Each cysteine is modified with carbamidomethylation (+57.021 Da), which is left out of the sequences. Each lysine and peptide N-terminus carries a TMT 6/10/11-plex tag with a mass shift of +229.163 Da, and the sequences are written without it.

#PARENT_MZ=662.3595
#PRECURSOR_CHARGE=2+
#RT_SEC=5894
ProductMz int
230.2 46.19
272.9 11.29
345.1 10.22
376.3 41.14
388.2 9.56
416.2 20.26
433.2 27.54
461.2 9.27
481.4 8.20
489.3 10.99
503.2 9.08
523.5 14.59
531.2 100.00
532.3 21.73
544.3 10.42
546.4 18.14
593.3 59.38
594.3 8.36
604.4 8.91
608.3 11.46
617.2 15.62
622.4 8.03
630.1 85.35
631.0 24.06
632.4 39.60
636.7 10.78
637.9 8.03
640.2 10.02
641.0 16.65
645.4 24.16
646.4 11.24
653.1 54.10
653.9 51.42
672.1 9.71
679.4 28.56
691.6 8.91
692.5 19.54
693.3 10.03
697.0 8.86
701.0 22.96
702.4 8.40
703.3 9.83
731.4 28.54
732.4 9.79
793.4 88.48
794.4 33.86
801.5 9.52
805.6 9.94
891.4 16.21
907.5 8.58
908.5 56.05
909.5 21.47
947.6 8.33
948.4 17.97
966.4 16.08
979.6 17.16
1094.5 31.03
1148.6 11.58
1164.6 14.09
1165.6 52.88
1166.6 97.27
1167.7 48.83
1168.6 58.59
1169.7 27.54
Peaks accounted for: 376.3 = y1 +K, 433.2 = y2 +G, 593.3 = y3 +C, 692.5 = y4 +V, 793.4 = y5 +T, 908.5 = y6 +D, 416.2 = b1 +W, 531.2 = b2 +D, 632.4 = b3 +T, 731.4 = b4 +V, 891.4 = b5 +C, 948.4 = b6 +G, 388.2 = a1, 503.2 = a2, 604.4 = a3, 653.1 = precursor-18^2, 532.3 = b2 iso1, 594.3 = y3 iso1, 693.3 = y4 iso1, 732.4 = b4 iso1, 794.4 = y5 iso1, 909.5 = y6 iso1
Best match: WDTVCGK
Confidence in the match: 99%
Could also be: n/a
PTMs: only the fixed ones | Formula: C53[13C]8H96N12[15N]2O16S | Theoretical neutral mass: 1322.7059 Da | Precursor error: -1.1 ppm | Explained intensity: 43% | Bond coverage: 6 of 6 | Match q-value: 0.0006 | Protein: Microtubule-actin cross-linking factor 1, isoforms 6/7 (MACF1, O94854) | Position in protein: 2769-2775 | Protein's organism: Homo sapiens | Order not fixed by the main ion series: none

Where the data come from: The sample material stems from Homo sapiens. Cleavage enzyme: trypsin. Fragment spectra were generated by CID and measured on Orbitrap Fusion. Expect fragment mass errors of up to 0.5 m/z.